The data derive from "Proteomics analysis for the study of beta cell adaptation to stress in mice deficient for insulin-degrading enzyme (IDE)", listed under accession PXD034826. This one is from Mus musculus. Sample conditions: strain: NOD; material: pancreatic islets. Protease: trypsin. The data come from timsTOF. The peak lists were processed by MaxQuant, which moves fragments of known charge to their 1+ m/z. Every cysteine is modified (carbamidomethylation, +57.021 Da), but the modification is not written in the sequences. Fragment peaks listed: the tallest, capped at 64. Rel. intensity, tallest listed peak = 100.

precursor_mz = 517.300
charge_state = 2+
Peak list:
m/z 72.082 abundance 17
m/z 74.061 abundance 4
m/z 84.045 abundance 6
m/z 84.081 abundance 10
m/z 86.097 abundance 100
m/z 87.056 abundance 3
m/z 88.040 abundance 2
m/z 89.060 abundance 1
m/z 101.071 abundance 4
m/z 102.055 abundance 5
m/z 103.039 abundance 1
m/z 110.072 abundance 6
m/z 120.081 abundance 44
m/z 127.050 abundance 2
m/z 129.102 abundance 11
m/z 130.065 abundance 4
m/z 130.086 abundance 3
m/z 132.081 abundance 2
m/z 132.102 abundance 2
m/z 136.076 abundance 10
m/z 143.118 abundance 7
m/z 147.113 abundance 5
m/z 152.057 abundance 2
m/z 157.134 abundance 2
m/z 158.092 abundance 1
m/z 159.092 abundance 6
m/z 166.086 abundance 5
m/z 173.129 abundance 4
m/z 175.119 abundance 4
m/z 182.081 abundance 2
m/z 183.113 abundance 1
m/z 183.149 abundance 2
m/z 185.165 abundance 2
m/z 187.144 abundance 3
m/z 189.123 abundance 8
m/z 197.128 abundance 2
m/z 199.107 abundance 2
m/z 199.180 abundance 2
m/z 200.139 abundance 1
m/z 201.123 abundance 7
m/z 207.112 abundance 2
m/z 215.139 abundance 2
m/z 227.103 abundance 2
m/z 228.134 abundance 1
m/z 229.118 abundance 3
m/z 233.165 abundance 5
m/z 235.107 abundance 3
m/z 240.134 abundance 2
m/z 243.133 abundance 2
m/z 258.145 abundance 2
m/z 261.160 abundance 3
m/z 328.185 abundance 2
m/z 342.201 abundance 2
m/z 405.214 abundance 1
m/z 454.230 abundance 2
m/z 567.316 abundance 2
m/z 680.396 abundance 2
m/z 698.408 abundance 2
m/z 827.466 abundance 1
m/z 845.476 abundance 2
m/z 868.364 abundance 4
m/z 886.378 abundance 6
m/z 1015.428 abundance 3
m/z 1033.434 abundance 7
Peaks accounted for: 189.123 y2 | 258.145 b2 | 698.408 b6 | 845.476 b7 | 240.134 b2-H2O | 454.230 b4-H2O | 567.316 b5-H2O | 680.396 b6-H2O | 827.466 b7-H2O | 102.055 a1 | 201.123 int. DL-CO | 229.118 int. DL | 233.165 int. LF-CO | 261.160 int. LF | 328.185 int. VDL | 342.201 int. DLL | 72.082 imm V | 84.045 imm E-H2O | 84.081 imm K-NH3 | 86.097 imm L/I | 88.040 imm D | 120.081 imm F
Candidates, best first:
1. EKVDLLFLG (30%)
2. something unlisted (70%)